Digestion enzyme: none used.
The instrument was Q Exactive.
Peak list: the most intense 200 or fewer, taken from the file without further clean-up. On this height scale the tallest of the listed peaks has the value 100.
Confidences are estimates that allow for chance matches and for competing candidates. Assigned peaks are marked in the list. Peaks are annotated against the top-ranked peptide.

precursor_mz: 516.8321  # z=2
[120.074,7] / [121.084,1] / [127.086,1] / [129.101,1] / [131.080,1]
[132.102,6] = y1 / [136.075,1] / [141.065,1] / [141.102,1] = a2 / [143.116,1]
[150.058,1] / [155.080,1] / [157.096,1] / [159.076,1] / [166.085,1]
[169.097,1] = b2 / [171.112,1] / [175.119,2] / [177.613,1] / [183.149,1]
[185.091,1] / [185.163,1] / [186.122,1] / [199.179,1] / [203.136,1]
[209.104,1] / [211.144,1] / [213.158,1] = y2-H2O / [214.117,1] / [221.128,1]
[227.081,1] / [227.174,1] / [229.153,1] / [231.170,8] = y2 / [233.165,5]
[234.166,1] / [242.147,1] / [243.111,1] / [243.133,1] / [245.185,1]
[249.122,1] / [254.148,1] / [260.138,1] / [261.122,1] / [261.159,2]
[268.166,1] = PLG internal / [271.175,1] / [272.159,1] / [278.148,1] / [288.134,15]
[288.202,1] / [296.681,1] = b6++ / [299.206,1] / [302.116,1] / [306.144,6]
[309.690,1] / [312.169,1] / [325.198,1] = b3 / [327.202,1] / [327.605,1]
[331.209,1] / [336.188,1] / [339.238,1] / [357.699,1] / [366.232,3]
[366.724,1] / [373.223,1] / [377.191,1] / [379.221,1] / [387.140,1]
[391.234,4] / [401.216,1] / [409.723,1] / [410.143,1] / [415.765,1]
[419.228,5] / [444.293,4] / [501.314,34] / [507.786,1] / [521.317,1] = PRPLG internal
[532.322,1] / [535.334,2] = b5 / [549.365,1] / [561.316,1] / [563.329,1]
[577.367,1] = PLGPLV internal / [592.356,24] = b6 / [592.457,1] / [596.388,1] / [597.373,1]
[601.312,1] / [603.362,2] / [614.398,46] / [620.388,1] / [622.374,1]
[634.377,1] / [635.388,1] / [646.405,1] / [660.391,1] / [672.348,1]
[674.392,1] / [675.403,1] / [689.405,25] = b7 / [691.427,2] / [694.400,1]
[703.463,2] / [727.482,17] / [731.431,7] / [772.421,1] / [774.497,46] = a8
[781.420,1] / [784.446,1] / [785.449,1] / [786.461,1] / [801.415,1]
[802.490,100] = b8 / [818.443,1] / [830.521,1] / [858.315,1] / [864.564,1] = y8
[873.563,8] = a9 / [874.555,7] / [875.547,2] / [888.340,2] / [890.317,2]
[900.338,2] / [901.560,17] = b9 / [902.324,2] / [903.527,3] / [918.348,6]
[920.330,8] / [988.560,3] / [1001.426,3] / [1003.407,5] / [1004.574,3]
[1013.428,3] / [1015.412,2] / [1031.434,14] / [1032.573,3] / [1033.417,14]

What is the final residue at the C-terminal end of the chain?
Leucine or isoleucine, i.e. L/I.

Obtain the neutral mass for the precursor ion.
The neutral mass is 1031.650 Da, from (m/z − 1.00728) × 2.

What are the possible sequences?
APRPLGPLVL [99%]

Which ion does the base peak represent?
For m/z 802.490, the assignment is b8: the first 8 residues (APRPLGPL), charge 1+.

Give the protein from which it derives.
ADP-ribosylation factor-like protein 10 (ARL10, Q8N8L6), residues 2 to 11.

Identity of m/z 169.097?
m/z 169.097: b2, the first 2 residues (AP), charge 1+.